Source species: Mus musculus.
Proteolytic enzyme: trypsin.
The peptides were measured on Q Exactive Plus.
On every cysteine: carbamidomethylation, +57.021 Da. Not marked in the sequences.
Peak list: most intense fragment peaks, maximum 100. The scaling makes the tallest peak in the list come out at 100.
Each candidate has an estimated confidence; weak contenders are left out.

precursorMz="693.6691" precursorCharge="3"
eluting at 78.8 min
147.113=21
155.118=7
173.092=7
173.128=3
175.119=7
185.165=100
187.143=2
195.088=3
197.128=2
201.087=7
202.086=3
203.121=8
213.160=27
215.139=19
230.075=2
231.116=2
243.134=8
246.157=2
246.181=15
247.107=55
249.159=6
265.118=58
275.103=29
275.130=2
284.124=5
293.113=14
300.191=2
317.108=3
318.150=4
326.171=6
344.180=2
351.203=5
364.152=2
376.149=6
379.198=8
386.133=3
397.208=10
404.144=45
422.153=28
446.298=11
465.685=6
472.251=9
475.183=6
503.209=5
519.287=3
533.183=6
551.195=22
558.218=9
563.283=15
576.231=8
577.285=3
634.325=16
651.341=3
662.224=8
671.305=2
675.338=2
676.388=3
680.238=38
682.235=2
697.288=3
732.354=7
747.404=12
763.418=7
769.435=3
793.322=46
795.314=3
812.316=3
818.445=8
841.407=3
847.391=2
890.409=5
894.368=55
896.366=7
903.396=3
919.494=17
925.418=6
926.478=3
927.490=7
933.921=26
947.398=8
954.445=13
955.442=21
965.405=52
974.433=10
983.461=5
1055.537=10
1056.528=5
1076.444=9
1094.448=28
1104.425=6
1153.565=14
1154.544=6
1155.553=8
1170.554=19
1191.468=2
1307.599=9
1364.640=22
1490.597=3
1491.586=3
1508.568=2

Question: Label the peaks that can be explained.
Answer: 147.113 y1 +K; 246.181 y2 +V; 446.298 y4 +SL; 676.388 y6 +TQ[+0.9840]; 763.418 y7 +S; 926.478 y8 +Y; 1170.554 y10 +DE; 1307.599 y11 +H; 1364.640 y12 +G; 732.354 y13^2 +V; 890.409 y16^2 +SND; 933.921 y17^2 +S; 983.461 y18^2 +V; 213.160 b2 +IV; 300.191 b3 +S; 215.139 y4-NH3^2; 185.165 a2; 317.108 int. SND; 404.144 int. SSND

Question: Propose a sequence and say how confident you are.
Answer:
* IVSSNDVGHDEYSTQ[+0.9840]SLVK | 98%

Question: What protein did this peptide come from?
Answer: Spectrin beta chain, non-erythrocytic 1 (Sptbn1, Q62261), residues 766 to 784.

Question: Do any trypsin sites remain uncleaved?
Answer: No.